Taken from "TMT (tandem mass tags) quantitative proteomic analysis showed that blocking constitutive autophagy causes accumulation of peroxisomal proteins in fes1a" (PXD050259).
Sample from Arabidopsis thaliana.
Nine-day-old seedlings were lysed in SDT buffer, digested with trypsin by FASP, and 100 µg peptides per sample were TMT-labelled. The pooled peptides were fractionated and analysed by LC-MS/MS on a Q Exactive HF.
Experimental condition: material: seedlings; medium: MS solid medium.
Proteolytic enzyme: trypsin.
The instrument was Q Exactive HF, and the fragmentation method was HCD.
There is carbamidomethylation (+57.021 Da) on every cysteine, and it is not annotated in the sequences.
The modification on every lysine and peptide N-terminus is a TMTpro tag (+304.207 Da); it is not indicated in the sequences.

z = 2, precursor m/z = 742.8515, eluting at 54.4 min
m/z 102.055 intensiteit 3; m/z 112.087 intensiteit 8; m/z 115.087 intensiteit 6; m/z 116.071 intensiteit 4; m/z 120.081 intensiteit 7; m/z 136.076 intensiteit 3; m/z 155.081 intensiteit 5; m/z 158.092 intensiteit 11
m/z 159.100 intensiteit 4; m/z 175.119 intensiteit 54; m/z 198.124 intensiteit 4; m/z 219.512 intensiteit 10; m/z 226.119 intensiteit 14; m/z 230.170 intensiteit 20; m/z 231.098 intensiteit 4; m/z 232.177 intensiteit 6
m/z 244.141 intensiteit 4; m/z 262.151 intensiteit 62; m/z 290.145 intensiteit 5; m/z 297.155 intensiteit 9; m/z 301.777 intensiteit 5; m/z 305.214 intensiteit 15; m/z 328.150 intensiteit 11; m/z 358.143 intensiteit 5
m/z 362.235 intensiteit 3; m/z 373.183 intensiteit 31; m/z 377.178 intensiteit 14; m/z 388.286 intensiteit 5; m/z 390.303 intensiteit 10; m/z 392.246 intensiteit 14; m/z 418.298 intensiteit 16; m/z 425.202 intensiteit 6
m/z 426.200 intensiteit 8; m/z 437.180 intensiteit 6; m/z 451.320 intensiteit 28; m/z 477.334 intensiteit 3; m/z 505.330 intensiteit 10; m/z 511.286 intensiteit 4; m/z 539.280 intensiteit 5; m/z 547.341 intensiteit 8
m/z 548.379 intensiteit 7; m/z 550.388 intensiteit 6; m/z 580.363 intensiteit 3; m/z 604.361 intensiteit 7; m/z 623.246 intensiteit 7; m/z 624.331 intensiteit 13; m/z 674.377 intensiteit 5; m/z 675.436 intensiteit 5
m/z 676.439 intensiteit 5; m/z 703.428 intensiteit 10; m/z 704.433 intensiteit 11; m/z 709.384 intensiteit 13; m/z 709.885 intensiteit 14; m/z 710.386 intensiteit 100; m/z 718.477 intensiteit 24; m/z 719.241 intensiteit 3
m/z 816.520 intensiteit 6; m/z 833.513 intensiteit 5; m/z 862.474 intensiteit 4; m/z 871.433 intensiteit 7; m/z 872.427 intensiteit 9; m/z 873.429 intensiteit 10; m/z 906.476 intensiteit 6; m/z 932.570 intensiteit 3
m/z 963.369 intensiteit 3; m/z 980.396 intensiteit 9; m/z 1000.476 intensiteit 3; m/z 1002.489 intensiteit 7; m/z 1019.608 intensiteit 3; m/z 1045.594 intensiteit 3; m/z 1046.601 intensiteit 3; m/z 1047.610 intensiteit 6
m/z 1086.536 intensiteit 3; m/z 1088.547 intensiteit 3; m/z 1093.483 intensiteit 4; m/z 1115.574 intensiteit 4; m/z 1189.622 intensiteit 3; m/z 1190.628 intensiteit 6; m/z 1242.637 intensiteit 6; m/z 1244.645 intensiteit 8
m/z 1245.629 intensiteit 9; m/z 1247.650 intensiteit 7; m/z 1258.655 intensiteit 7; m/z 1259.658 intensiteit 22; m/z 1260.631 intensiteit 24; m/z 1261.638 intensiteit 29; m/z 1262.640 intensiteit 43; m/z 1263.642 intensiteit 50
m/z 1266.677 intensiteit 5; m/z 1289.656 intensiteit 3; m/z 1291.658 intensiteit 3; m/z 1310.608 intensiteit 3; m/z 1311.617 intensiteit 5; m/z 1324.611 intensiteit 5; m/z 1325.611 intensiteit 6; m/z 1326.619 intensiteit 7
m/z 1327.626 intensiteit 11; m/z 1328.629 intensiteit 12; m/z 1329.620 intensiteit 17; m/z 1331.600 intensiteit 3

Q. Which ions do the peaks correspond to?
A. 175.12 = y1+ +R; 262.15 = y2+ +S; 377.18 = y3+ +D; 623.25 = y5+ +MD; 392.25 = b1+ +S; 505.33 = b2+ +L; 862.47 = b5+ +PME; 1310.61 = b9+; 158.09 = y1-NH3+; 244.14 = y2-H2O+; 477.33 = a2+; 102.06 = imm. E; 112.09 = imm. R-NH3; 305.21 = tag ion; 1311.62 = b9+ iso1

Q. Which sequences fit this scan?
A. SLPMEMDDSR
Posterior probability: 90%
Alternatives: nothing close
Probably co-isolated: LEGVINDM[Oxidation]DR [z=2] - 290.15 = y2+; 437.18 = y3+; 547.34 = b2+; 604.36 = b3+; 703.43 = b4+; 816.52 = b5+